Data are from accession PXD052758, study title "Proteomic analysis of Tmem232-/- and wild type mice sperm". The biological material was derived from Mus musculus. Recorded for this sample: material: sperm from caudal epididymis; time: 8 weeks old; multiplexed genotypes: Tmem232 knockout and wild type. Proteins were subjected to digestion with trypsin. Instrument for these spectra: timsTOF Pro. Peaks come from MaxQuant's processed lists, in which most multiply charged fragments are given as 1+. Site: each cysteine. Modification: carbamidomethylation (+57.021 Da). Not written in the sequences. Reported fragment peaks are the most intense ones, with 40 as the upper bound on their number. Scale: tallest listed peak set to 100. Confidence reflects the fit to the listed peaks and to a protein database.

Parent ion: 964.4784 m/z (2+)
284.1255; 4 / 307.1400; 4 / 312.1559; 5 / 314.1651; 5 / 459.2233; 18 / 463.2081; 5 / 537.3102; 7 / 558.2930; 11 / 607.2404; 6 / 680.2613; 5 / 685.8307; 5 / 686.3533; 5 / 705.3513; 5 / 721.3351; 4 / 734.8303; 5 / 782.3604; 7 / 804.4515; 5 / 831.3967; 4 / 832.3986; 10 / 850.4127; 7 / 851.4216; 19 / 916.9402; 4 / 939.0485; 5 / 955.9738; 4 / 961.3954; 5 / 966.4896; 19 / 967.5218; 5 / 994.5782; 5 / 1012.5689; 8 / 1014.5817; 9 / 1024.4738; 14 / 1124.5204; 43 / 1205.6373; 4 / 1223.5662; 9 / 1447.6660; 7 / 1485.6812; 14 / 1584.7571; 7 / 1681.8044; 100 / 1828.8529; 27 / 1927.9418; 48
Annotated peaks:
y(15) 1681.80
parent 1927.94
y(10) 1124.52
y(16) 1828.85
y(7) 851.42
int. FPVD 459.22
y(13) 1485.68
b(5) 558.29
y(15)-H2O++ 832.40
y(11) 1223.57
y(14) 1584.76
y(13)-NH3++ 734.83
int. PVD 312.16
b(6) 705.35
y(12)++ 685.83
b(11) 1205.64
parent-NH3++ 955.97
Candidate: VFPVDFVTGDKFDENAK
Reliability: 0.99
Next best: none
Formula: C89H130N20O28; Monoisotopic mass: 1926.9363 Da; Error: +3.1 ppm; Explained intensity: 69%; Cleavages seen: 9 of 16; Protein: Phosphoglycerate kinase 2 (Pgk2, P09041); Measured neutral mass: 1926.942 Da; Termini: one end was not made by the enzyme; Residues whose order the peaks leave open: T8-D10, F12-K17